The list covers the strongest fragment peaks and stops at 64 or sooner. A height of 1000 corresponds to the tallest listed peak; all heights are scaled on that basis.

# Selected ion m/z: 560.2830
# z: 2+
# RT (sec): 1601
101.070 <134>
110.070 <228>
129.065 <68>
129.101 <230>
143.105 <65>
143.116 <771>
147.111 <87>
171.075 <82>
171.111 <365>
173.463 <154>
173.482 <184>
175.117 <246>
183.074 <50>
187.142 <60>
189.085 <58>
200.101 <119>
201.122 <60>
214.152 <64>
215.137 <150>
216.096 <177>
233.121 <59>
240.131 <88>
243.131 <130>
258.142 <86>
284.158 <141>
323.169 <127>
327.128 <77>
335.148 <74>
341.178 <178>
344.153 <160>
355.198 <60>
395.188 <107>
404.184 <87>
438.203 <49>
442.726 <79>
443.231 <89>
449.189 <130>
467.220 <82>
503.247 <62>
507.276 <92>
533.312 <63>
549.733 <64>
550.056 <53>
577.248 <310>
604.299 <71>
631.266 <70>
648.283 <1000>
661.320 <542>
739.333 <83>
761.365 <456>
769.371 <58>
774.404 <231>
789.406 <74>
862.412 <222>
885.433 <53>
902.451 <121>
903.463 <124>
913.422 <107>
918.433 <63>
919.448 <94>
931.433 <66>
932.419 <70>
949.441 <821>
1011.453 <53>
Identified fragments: y1 at 175.12, y2 at 335.15, y3 at 449.19, y4 at 577.25, y5 at 648.28, y6 at 761.37, y7 at 862.41, y8 at 949.44, b2 at 171.11, b3 at 258.14, y8-H2O at 931.43, y8-NH3 at 932.42, b3-H2O at 240.13, b4-H2O at 341.18, a2 at 143.12, internal ST-H2O at 171.08, internal TI-CO at 187.14, internal ST at 189.09, internal AQ at 200.10, internal TI at 215.14, Q immonium at 101.07
Suggested sequence: AVSTIAQNC(cam)R
Estimated confidence: secure, 99%
Next best: -
Mods: carbamidomethylation on C9
Monoisotopic mass: 1118.5502 Da
Mass error: +1.1 ppm
Share of listed intensity explained: 54%
Precursor neutral mass: 1118.551 Da
Residues whose order the peaks leave open: A1-V2
Probable co-eluting peptide: TNQIGTVNDR (2+), giving b2 at 216.10, b3 at 344.15, y3 at 404.18, y5 at 604.30, y6 at 661.32, y7 at 774.40

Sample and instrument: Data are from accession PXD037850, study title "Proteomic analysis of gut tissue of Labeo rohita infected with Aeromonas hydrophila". The sample under study is from Labeo rohita. Sample details: material: intestine tissue; treatment: vehicle (PBS injection); time: 48 hours post infection. Proteins were digested with trypsin. MS/MS on Orbitrap Fusion, fragmentation by HCD.